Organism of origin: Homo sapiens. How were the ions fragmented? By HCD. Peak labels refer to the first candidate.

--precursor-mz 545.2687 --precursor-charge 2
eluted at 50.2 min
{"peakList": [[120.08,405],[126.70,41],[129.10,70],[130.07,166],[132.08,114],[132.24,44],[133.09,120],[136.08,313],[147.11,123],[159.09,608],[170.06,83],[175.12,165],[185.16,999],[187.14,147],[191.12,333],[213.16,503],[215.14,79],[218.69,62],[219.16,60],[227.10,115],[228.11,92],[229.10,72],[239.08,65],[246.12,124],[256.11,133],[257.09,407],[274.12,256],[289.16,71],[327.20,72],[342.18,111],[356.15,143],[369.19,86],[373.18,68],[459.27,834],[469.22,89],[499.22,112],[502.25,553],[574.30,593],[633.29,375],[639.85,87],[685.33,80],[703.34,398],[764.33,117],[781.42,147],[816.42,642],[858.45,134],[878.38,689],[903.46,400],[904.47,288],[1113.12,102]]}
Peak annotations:
m/z 159.09: immonium W
m/z 175.12: y(1)
m/z 246.12: a(2)
m/z 256.11: b(2)-H2O
m/z 274.12: b(2)
m/z 289.16: y(2)
m/z 369.19: b(3)-H2O
m/z 459.27: y(4)
m/z 574.30: y(5)
m/z 685.33: y(6)-H2O
m/z 703.34: y(6)
m/z 816.42: y(7)
m/z 903.46: y(8)
What it could be:
1) WSLEDGLNR | firm, 99%
Modifications: none
Chemical formula: C47H72N14O16
Explained intensity: 37%
Bonds covered: 7 of 8